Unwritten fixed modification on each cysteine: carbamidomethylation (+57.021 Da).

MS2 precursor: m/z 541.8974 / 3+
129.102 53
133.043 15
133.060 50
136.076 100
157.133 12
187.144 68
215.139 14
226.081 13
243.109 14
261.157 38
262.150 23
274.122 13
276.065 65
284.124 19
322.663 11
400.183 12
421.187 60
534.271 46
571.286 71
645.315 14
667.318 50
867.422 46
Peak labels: y1-H2O (129.102), imm(C(cam)) (133.043), y2 (261.157), b2 (276.065), y3 (421.187), y4 (534.271), y5-NH3 (645.315)
ID: DCVGDATENQICNK
Certainty: 90%
Mods: only the fixed ones; Elemental formula: C62H102N20O27S2; Intensity explained: 36%; Bonds covered: 4 of 13; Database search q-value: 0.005; Observed mass: 1622.670 Da

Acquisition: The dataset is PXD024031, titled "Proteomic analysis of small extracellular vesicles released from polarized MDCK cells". organism=Canis lupus familiaris. Conditions of this sample: strain: MDCK; material: small extracellular vesicles (100,000 g pellet) from conditioned medium; medium: culture medium without fetal bovine serum. Protease for the digest: trypsin. The mass spectrometer used for acquisition was Q Exactive.